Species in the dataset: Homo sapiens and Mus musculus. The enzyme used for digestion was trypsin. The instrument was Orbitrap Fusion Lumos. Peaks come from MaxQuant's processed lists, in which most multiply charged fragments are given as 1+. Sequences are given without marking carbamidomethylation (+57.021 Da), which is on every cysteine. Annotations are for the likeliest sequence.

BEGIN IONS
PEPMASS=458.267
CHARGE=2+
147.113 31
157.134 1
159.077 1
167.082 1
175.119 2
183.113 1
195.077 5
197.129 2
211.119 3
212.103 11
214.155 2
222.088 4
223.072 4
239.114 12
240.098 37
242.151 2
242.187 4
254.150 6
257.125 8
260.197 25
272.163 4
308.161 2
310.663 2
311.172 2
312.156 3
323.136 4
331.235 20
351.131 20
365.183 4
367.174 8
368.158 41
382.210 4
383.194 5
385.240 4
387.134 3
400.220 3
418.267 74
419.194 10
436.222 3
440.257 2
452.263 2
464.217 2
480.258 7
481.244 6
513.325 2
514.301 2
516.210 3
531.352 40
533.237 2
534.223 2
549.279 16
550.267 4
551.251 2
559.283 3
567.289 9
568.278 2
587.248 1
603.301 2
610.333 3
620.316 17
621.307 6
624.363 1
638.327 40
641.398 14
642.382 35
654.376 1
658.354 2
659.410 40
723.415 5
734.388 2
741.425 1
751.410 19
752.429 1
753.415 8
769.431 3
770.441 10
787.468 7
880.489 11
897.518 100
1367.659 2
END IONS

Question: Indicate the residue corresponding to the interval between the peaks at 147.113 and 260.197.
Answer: The separation is 113.084, consistent with leucine or isoleucine (L/I) at residue mass 113.084.

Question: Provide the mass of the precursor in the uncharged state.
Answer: In daltons, 914.519, from (m/z − 1.00728) × 2.

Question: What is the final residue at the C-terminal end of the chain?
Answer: Lysine, i.e. K.

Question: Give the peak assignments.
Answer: 147.113 is y1 +K; 260.197 is y2 +L; 331.235 is y3 +A; 418.267 is y4 +S; 531.352 is y5 +L; 659.410 is y6 +Q; 787.468 is y7 +Q; 257.125 is b2 +QQ; 242.187 is y2-18; 641.398 is y6-18; 642.382 is y6-17; 770.441 is y7-17; 239.114 is b2-18; 240.098 is b2-17; 367.174 is b3-18; 368.158 is b3-17; 480.258 is b4-18; 481.244 is b4-17; 567.289 is b5-18; 568.278 is b5-17; 638.327 is b6-18; 751.410 is b7-18; 159.077 is int(SA); 214.155 is int(QL-28); 242.151 is int(QL); 254.150 is int(LSA-18); 272.163 is int(LSA); 400.220 is int(QLSA)

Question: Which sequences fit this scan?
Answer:
1. QQQLSALK (99%)

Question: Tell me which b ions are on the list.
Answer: b2.

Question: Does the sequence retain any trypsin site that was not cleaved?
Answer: There are none.

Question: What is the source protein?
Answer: Myosin-10 (MYH10, P35580, Homo sapiens), residues 810 to 817 (not unique: other genes encoding it, 1).